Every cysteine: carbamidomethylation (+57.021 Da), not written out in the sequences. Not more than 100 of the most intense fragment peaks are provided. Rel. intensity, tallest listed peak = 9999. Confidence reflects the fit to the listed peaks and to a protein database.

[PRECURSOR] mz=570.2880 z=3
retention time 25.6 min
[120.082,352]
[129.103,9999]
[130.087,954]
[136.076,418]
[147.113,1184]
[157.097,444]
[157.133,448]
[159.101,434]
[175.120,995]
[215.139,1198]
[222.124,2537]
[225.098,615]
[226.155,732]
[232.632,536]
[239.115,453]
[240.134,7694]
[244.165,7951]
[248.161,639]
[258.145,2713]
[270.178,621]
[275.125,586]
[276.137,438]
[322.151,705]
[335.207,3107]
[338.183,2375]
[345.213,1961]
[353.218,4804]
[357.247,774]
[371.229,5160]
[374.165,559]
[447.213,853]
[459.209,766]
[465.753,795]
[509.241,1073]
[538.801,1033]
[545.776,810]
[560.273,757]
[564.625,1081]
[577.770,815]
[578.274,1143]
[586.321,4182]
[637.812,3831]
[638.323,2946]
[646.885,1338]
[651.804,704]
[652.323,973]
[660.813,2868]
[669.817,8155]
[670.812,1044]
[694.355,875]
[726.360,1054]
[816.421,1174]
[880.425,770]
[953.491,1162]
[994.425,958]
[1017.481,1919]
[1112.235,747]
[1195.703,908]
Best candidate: EKIPSHHFM(ox)PGSPTK
Reliability: 99%
PTMs: oxidation on M9 | Elemental formula: C76H117N21O22S | Bond coverage: 9 of 14 | Species: Homo sapiens
Fragment annotation:
120.08 immonium F
129.10 y1-H2O
130.09 y1-NH3
147.11 y1
225.10 internal SH
240.13 b2-H2O
248.16 y2
258.15 b2
275.13 internal HH
322.15 internal PSH
345.21 y3
353.22 b3-H2O
371.23 b3
459.21 internal PSHH
509.24 y9 2+
545.78 y10-CH4SO 2+
577.77 y10 2+
578.27 y10 2+ isotope
586.32 y6
660.81 y12-H2O 2+
669.82 y12 2+
694.36 y13-CH4SO 2+
726.36 y13 2+
816.42 y8-CH4SO
880.43 y8
953.49 y9-CH4SO
1017.48 y9

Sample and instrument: In terms of species, the sample is from Homo sapiens. Recorded for this sample: strain: COLO320. The digestion used trypsin. Method used for fragmentation: HCD.